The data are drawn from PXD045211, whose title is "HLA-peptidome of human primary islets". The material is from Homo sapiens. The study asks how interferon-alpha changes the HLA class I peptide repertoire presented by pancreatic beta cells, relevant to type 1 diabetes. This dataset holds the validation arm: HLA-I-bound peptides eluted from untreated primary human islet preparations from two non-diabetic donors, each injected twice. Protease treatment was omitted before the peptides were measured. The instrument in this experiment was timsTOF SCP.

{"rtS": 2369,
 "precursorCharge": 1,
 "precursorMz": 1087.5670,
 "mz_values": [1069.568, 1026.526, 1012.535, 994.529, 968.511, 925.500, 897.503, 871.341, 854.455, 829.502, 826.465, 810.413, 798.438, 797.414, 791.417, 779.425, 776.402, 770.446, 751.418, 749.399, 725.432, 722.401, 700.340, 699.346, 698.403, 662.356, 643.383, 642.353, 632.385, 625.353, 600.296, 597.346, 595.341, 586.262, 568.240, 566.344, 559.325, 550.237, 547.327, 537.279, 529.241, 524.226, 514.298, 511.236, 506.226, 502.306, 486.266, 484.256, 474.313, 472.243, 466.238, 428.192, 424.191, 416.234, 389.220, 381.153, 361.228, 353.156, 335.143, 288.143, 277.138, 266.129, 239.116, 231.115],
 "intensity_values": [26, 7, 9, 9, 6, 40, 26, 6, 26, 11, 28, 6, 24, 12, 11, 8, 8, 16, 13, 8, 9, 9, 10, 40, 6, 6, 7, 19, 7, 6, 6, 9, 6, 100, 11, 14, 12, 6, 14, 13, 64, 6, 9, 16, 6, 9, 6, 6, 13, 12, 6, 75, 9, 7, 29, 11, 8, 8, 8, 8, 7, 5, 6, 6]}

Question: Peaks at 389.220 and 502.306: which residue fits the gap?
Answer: The spacing comes out at 113.086. That corresponds to leucine or isoleucine (L/I), residue mass 113.084.

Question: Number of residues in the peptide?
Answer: 12 residues long.

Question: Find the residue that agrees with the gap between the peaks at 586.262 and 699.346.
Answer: That is a gap of 113.084, so it matches leucine or isoleucine (L/I) (residue mass 113.084).

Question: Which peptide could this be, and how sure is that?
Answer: GFALLGTHGASG
Confidence: high, 99%
Other candidates: -

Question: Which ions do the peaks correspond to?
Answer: 428.192: y5; 529.241: y6 +T; 586.262: y7 +G; 699.346: y8 +L; 389.220: b4; 502.306: b5 +L; 559.325: b6 +G; 854.455: b9 +THG; 925.500: b10 +A; 1012.535: b11 +S; 511.236: y6-H2O; 779.425: b8-H2O; 994.529: b11-H2O; 361.228: a4; 474.313: a5; 826.465: a9; 897.503: a10; 1069.568: parent-H2O; 239.116: internal TH; 266.129: internal HGA; 353.156: internal GTHG; 700.340: y8 isotope

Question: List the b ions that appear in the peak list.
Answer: b4, b5, b6, b9, b10 and b11.

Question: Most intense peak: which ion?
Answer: At m/z 586.262 the ion is y7, which denotes the last 7 residues (GTHGASG), charge 1+.

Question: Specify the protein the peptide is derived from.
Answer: Basigin (BSG, P35613), residues 10 to 21.

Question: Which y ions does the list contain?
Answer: y5, y6, y7 and y8.